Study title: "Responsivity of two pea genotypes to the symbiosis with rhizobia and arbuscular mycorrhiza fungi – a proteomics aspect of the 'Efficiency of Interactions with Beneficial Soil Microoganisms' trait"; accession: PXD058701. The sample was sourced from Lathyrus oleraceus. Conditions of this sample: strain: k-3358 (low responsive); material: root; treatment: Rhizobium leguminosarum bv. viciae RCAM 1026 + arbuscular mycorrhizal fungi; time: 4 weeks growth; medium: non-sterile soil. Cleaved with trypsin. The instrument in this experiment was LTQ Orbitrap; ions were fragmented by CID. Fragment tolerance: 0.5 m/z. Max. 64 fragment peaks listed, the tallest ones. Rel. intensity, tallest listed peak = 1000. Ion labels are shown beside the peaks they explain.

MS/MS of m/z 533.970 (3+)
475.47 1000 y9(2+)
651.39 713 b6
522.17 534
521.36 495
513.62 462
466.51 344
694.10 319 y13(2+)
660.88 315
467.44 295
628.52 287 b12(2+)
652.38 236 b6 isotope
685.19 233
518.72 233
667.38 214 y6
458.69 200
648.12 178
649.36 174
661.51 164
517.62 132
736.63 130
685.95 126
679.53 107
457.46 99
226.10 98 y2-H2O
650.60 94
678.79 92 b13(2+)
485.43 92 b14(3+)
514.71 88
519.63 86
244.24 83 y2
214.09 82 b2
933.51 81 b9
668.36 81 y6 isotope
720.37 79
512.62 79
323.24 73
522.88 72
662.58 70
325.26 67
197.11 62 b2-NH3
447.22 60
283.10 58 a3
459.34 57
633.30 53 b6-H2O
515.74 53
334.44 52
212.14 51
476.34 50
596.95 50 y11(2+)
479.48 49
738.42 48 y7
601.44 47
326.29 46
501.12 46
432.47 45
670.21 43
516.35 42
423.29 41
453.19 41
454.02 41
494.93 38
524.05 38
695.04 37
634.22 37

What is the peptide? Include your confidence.
GRPPKDPNAPPKTPK - 0.99

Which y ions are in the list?
y2, y6, y7, y9, y11 and y13.

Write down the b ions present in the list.
b2, b6, b9, b12, b13 and b14.

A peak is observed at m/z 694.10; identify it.
The peak at m/z 694.10 comes from y13(2+), that is, the last 13 residues (PPKDPNAPPKTPK), charge 2+.

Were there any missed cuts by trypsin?
No cut occurred after K5 and K12, so the count is 2.